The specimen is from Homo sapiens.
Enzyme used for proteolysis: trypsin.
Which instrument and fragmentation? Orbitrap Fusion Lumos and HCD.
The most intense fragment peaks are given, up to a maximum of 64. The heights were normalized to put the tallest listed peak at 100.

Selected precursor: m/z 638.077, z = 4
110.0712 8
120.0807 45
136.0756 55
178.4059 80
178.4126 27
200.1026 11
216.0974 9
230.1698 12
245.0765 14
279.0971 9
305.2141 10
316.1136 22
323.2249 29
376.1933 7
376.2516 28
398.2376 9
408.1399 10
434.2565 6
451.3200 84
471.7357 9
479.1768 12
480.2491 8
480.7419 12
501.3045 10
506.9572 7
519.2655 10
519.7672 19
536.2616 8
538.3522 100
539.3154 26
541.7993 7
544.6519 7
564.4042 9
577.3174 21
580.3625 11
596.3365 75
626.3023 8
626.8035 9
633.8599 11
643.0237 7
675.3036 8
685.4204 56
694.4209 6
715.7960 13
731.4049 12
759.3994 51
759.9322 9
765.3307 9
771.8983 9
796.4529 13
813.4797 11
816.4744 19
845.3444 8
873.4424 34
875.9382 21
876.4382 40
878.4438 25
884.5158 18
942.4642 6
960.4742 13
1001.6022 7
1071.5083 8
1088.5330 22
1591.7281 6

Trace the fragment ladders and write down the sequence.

Since the precursor at m/z 638.077 has charge 4+, its neutral mass is 2548.279 Da.

y series, read from the C-terminus, starting from water plus a proton (19.018):
y1 451.3200: +432.3022 = K(+304.21)
y2 538.3522: +87.0322 = S
y3 685.4204: +147.0682 = F
y4 813.4797: +128.0593 = Q
y5 884.5158: +71.0361 = A
Last y ion to MH+: 1664.77 = unidentified residues

The b-ion series, read from the N-terminus, with a start of 1.007 (one proton):
b1 376.2516: +375.2443 = A with the terminal +304.21
b2 539.3154: +163.0638 = Y
b3 596.3365: +57.0211 = G
b4 759.3994: +163.0629 = Y
b5 873.4424: +114.0430 = N
b6 960.4742: +87.0318 = S
b7 1088.5330: +128.0588 = Q

Between the cleavages of b 1088.5330 and y 884.5158, by the precursor mass: 577.24 = unidentified residues

Partial sequence: [TMTpro]-AYGYNSQ<gap 577.24>AQFSK[TMTpro].

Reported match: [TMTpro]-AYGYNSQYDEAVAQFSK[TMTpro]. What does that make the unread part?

577.24: YDEAV, 577.238 by calculation
Total: 2548.273 Da calculated, 2548.279 Da from the precursor.

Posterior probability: 99%
Annotation:
ion	m/z
y1	451.3200
y2	538.3522
y3	685.4204
y4	813.4797
y5	884.5158
b1	376.2516
b2	539.3154
b3	596.3365
b4	759.3994
b5	873.4424
b6	960.4742
b7	1088.5330
y4-NH3	796.4529
y4-H2O++	398.2376
b6-H2O	942.4642
b7-NH3	1071.5083
a4	731.4049
int AQ	200.1026
int SQ	216.0974
int DE	245.0765
int YD	279.0971
int DEA	316.1136
int YDE	408.1399
int YDEA	479.1768
imm. F	120.0807
imm. Y	136.0756
intact tag	305.2141